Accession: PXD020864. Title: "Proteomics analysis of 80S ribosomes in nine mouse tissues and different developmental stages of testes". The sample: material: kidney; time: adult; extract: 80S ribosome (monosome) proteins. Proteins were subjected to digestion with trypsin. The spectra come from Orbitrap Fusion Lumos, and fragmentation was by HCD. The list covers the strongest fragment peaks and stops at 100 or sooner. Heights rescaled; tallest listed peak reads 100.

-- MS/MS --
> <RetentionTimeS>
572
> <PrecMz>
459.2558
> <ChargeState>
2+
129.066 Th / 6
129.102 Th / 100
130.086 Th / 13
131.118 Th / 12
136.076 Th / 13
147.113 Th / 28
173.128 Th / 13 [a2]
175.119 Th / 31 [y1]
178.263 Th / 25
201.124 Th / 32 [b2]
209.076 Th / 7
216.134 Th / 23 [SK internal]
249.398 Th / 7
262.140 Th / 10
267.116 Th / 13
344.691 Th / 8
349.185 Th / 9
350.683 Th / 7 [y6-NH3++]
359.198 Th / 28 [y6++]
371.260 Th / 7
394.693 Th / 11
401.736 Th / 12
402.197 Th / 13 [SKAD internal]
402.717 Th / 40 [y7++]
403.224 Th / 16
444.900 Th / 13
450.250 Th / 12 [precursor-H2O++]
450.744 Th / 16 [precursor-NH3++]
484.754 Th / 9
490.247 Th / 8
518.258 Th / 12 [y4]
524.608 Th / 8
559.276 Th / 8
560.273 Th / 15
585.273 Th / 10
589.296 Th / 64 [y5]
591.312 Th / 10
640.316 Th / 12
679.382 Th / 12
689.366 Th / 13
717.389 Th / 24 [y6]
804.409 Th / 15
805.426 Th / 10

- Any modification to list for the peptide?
  No, there is none to report.

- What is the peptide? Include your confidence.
  #1 LSKADVER	99%

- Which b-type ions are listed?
  b2.